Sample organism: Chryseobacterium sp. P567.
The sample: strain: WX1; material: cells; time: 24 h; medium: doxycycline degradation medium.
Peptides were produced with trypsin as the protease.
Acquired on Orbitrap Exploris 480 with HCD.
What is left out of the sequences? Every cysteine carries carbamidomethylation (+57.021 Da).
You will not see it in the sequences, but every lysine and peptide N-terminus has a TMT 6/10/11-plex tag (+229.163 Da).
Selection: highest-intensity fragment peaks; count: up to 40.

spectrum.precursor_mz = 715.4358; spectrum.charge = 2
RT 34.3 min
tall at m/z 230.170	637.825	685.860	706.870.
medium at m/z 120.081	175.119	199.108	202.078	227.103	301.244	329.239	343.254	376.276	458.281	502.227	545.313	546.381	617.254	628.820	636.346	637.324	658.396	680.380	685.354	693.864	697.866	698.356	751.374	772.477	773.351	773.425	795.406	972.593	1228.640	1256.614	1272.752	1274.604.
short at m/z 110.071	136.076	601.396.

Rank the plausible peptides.
IDSLPEGLK
Probability: 0.99

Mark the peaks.
376.276 y1 +K
546.381 y3 +GL
772.477 y5 +PE
972.593 y7 +SL
343.254 b1 +I
458.281 b2 +D
545.313 b3 +S
658.396 b4 +L
230.170 cleaved tag